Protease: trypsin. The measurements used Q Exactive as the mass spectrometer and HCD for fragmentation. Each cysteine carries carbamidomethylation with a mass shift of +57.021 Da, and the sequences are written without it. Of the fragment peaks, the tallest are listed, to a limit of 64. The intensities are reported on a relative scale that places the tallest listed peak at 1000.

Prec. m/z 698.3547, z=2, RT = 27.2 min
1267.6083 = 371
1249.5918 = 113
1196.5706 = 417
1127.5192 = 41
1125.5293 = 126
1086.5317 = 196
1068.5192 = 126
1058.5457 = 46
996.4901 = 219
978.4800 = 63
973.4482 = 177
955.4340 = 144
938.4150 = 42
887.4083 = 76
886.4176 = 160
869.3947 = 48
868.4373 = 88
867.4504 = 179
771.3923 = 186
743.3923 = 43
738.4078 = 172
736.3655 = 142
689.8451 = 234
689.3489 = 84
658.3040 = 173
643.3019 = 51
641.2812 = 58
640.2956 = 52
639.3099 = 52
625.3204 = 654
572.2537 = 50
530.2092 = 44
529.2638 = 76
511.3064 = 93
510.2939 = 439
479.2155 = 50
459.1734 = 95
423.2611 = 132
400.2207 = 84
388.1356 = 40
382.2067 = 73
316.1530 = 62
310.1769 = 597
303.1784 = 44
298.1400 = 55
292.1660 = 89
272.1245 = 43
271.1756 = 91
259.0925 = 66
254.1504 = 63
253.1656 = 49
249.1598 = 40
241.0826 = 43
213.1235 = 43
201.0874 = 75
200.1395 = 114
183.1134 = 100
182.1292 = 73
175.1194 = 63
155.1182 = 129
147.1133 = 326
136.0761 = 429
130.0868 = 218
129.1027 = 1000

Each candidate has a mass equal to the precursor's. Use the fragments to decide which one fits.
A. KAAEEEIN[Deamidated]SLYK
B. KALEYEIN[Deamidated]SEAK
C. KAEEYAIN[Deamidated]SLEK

A, peptide KAAEEEIN[Deamidated]SLYK. Matched ions (b and y): 21 for A, 5 for B and 5 for C.

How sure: confident
Fragment assignments:
y(1)-H2O: 129.1027
y(1)-NH3: 130.0868
imm. Y: 136.0761
y(1): 147.1133
b(2)-H2O: 182.1292
b(2)-NH3: 183.1134
b(2): 200.1395
internal AE: 201.0874
internal EE-H2O: 241.0826
b(3)-H2O: 253.1656
b(3)-NH3: 254.1504
internal EE: 259.0925
b(3): 271.1756
internal AAE: 272.1245
y(2)-H2O: 292.1660
internal IN[Deamidated]S-H2O: 298.1400
y(2): 310.1769
internal IN[Deamidated]S: 316.1530
b(4)-H2O: 382.2067
internal EEE: 388.1356
b(4): 400.2207
y(3): 423.2611
internal AEEE: 459.1734
internal N[Deamidated]SLY: 479.2155
y(4): 510.2939
b(5): 529.2638
y(5): 625.3204
b(6)-H2O: 640.2956
b(6)-NH3: 641.2812
b(6): 658.3040
p-H2O(2+): 689.3489
p-NH3(2+): 689.8451
y(6): 738.4078
a(7): 743.3923
b(7): 771.3923
y(7): 867.4504
b(8)-NH3: 869.3947
b(8): 886.4176
b(9)-H2O: 955.4340
b(9): 973.4482
y(8)-H2O: 978.4800
y(8): 996.4901
a(10): 1058.5457
b(10)-H2O: 1068.5192
b(10): 1086.5317
y(9): 1125.5293
y(10): 1196.5706
b(11): 1249.5918
y(11): 1267.6083